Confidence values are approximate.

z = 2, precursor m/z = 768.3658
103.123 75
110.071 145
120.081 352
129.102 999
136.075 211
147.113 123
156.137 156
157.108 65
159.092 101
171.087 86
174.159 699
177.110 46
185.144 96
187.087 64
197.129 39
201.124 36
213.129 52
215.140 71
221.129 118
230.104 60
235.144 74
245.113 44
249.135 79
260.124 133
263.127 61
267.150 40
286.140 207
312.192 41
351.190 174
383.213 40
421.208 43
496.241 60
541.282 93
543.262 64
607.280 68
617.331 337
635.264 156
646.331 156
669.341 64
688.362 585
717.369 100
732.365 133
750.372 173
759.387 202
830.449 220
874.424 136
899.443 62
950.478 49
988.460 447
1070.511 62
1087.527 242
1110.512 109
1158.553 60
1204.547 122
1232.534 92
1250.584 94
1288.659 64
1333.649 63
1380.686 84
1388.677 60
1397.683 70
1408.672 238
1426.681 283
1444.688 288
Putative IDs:
1. ADVYVNDAFGTAHR - 0.99
Theoretical neutral mass: 1534.7165 Da
Explained intensity: 30%
Bonds covered: 8 of 13
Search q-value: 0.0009
Order not fixed by the main ion series: A1-V3, G10-T11, A12-R14
Peak identities: H immonium at 110.071, F immonium at 120.081, Y immonium at 136.075, y1-H2O at 157.108, b3 at 286.140, y3 at 383.213, y5 at 541.282, y6 at 688.362, y7 at 759.387, y8 at 874.424, y9 at 988.460, y10-NH3 at 1070.511, y10 at 1087.527, y11 at 1250.584

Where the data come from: Digestion was done with trypsin.